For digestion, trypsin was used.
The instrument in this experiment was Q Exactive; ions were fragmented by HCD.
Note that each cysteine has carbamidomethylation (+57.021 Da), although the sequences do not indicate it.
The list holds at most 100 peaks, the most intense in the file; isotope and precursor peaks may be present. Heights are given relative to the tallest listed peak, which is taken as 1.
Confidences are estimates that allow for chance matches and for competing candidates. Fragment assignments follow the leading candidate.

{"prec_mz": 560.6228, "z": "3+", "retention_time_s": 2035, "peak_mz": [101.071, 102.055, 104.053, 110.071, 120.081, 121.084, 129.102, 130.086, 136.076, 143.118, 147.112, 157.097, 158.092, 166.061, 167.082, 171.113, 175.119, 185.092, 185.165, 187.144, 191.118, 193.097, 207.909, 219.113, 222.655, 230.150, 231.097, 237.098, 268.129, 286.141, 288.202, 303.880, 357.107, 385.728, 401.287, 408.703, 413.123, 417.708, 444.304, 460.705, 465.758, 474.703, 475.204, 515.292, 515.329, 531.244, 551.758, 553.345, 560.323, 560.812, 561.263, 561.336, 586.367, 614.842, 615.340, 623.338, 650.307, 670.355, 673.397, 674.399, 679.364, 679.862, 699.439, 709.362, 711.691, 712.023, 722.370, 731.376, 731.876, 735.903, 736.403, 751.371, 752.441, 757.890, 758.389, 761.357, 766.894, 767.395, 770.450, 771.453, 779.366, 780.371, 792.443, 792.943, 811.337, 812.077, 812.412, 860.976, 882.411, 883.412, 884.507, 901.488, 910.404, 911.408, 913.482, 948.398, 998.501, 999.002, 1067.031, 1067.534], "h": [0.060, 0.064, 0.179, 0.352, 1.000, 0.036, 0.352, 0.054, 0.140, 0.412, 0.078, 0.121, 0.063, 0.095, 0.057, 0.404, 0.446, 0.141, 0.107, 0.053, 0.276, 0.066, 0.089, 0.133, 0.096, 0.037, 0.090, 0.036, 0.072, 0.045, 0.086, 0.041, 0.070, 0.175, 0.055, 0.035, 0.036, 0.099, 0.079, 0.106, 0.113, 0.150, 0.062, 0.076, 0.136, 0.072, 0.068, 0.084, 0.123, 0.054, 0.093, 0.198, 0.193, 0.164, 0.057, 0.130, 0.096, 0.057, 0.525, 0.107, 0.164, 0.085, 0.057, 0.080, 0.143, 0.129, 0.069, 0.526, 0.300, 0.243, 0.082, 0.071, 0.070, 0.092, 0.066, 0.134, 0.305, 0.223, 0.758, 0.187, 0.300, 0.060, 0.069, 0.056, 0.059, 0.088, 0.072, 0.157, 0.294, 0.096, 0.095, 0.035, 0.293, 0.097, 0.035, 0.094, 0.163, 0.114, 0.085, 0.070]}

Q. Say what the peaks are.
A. y1 at 175.119, y2 at 288.202, y3 at 401.287, y4 at 515.329, y5 at 586.367, y6 at 673.397, y7 at 770.450, y7++ at 385.728, y8 at 901.488, y11++ at 623.338, y13++ at 731.376, y14++ at 766.894, b2 at 219.113, b7 at 779.366, b8 at 910.404, y1-NH3 at 158.092, y7-H2O at 752.441, y13-H2O++ at 722.370, y14-H2O++ at 757.890, b7-H2O at 761.357, a2 at 191.118, a7 at 751.371, a8 at 882.411, PS-CO internal at 157.097, PS-H2O internal at 167.082, PS internal at 185.092, immonium M at 104.053, immonium F at 120.081, immonium F isotope at 121.084, y6 isotope at 674.399, y13++ isotope at 731.876, y14-H2O++ isotope at 758.389, y14++ isotope at 767.395, y7 isotope at 771.453, b7 isotope at 780.371, a8 isotope at 883.412, b8 isotope at 911.408

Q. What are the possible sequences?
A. FATDRTSMPSANIIR 0.99